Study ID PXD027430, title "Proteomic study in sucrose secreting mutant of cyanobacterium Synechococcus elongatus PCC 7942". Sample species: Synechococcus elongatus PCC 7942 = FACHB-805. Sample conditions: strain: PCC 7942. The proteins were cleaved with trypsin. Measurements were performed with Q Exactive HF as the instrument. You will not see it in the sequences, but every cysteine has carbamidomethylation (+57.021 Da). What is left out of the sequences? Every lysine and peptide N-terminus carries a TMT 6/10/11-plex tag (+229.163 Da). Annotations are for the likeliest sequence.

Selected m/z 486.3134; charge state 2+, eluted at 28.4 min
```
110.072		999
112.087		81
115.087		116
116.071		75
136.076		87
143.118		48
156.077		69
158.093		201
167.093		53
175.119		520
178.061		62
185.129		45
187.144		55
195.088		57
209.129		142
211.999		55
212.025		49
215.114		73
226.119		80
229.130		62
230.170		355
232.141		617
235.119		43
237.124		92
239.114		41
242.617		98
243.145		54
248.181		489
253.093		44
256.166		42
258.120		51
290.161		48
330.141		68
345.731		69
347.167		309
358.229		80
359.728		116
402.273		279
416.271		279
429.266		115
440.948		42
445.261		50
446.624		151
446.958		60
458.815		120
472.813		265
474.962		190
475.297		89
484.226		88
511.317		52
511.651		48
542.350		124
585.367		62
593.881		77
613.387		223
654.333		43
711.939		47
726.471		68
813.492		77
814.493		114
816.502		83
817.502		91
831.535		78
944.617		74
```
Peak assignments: 175.12: y1 +R, 358.23: b1 +Q, 429.27: b2 +A, 542.35: b3 +I, 613.39: b4 +A, 726.47: b5 +L, 158.09: y1-NH3, 229.13: y2-NH3, 112.09: R-NH3 immonium, 230.17: whole tag
Assignment: QAIALAR, almost certain
Precursor mass error: -0.4 ppm | Intensity explained: 21% | Backbone bonds with an ion: 6 of 6 | Measured neutral mass: 970.612 Da